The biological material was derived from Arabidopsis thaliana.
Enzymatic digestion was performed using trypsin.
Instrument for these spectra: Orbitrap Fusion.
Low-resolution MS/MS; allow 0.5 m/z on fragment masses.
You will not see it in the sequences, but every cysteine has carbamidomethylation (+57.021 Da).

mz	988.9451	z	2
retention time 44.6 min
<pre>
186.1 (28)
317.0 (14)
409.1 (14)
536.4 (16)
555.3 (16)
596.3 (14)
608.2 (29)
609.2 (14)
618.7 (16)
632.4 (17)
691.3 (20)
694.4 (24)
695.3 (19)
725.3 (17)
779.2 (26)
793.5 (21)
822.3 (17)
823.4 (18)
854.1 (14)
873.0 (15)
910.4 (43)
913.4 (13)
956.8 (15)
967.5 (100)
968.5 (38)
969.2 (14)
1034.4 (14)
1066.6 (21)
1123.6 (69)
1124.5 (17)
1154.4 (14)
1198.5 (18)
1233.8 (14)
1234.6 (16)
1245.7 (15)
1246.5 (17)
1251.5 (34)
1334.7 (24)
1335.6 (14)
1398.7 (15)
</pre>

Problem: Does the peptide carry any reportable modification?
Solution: Yes: oxidation on M6.

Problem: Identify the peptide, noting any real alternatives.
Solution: GQMFDM(ox)QGVGSEGTTFLR (probable)

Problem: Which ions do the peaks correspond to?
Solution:
ion	m/z
b2	186.1
b3	317.0
y4	536.4
y6	694.4
y7	823.4
y8	910.4
y9	967.5
y9 13C	968.5
y10	1066.6
y11	1123.6
y11 13C	1124.5
b11	1154.4
y12-17	1234.6
y12	1251.5
y13	1398.7

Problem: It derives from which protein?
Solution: Putative elongation factor TypA-like SVR3, chloroplastic (SVR3, F4K410), residues 501 to 518 (shared; other genes: 2).